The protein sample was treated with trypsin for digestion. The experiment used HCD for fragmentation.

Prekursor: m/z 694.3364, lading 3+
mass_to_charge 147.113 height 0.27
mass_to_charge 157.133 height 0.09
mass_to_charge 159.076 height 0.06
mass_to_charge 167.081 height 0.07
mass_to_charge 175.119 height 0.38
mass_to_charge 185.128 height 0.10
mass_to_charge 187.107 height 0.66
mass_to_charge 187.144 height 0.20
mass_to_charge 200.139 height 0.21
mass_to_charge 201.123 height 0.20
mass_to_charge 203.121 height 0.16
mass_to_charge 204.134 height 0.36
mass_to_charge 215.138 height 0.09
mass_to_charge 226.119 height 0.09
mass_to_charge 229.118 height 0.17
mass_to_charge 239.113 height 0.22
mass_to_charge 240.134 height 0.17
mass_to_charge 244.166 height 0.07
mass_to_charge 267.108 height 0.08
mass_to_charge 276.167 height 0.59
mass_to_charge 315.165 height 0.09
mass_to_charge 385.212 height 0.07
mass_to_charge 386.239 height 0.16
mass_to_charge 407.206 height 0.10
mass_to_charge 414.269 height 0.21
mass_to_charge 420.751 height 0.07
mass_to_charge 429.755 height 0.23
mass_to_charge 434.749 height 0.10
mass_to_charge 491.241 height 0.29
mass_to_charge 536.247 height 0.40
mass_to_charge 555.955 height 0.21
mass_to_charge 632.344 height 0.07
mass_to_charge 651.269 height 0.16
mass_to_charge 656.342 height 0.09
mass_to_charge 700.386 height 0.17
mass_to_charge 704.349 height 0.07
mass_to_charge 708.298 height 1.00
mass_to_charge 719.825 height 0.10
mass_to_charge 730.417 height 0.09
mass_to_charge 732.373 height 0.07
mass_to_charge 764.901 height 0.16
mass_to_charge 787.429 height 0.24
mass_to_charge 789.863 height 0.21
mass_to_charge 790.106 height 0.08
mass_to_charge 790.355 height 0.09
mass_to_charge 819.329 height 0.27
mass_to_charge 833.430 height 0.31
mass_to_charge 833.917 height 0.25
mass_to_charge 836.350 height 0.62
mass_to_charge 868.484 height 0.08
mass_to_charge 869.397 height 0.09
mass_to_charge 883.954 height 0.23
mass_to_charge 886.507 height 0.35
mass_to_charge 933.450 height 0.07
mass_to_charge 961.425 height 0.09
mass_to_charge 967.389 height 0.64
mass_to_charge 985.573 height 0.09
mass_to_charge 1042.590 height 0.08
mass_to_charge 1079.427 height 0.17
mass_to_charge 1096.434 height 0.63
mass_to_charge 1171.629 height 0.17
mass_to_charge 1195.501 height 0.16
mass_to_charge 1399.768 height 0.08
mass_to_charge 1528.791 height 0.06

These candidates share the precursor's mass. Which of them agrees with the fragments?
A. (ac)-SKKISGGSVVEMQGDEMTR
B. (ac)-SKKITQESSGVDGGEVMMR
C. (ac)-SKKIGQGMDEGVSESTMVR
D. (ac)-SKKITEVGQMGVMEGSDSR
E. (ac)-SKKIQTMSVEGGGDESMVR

A

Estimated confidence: secure
Peak assignments:
175.119: y1
276.167: y2
407.206: y3
536.247: y4
651.269: y5
708.298: y6
836.350: y7
967.389: y8
1096.434: y9
1195.501: y10
719.825: y13^2
386.239: b3
700.386: b7
787.429: b8
886.507: b9
985.573: b10
819.329: y7-NH3
1079.427: y9-NH3
240.134: b2-H2O
385.212: b8-H2O^2
868.484: b9-H2O
434.749: b9-H2O^2
187.107: internal SV
201.123: internal IS
229.118: internal VE
315.165: internal ISGG